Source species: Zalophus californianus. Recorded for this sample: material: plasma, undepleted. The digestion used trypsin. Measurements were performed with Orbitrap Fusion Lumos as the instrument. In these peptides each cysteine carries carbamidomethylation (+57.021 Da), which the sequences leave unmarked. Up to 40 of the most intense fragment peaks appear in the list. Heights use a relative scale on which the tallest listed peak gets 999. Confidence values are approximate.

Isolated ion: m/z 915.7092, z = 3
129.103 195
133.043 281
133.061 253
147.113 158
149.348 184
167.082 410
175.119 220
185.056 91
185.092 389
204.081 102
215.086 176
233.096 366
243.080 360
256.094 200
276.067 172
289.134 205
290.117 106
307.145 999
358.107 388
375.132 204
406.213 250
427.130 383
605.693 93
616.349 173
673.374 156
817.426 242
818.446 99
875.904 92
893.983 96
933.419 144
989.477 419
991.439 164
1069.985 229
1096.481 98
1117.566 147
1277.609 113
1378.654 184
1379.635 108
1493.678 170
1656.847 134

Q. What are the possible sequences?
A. EMDCAGTDDGSIDTCKGDSGGPLVCK, high

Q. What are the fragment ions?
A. 129.103 y1-H2O, 133.043 Imm-C(cam), 147.113 y1, 233.096 a2, 243.080 b2-H2O, 276.067 internal-DC, 289.134 y2-H2O, 290.117 y2-NH3, 307.145 y2, 358.107 b3-H2O, 406.213 y3, 616.349 y5, 673.374 y6, 817.426 y8, 875.904 y17(2+), 933.419 y18(2+), 989.477 y10, 1069.985 y21(2+), 1096.481 y22-H2O(2+), 1117.566 y11, 1277.609 y12, 1378.654 y13, 1493.678 y14

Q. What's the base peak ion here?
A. m/z 307.145 = y2; the last 2 residues (CK), charge 1+.